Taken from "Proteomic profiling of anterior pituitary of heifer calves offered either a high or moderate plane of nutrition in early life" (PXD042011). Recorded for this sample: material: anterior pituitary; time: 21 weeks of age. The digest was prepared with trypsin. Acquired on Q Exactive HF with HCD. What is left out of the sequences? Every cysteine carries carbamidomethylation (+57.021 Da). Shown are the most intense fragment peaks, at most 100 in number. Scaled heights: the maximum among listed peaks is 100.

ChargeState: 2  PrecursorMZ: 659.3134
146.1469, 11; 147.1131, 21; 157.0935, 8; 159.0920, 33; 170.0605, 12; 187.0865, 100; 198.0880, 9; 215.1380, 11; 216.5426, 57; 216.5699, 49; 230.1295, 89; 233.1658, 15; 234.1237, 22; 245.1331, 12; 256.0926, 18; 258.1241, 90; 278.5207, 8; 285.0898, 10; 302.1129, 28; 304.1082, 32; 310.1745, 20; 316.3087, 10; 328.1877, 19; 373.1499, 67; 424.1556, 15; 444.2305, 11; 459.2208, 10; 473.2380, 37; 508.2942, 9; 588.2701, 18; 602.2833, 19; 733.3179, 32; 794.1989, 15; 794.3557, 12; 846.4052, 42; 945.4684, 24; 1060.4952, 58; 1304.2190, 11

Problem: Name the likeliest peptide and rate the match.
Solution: AWDVLMEYYK, probability 99%

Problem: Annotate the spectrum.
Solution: 147.1131 y1, 310.1745 y2, 473.2380 y3, 602.2833 y4, 733.3179 y5, 846.4052 y6, 945.4684 y7, 1060.4952 y8, 258.1241 b2, 373.1499 b3, 230.1295 a2, 245.1331 internal LM, 302.1129 internal WD, 328.1877 internal DVL, 424.1556 internal MEY, 159.0920 imm(W)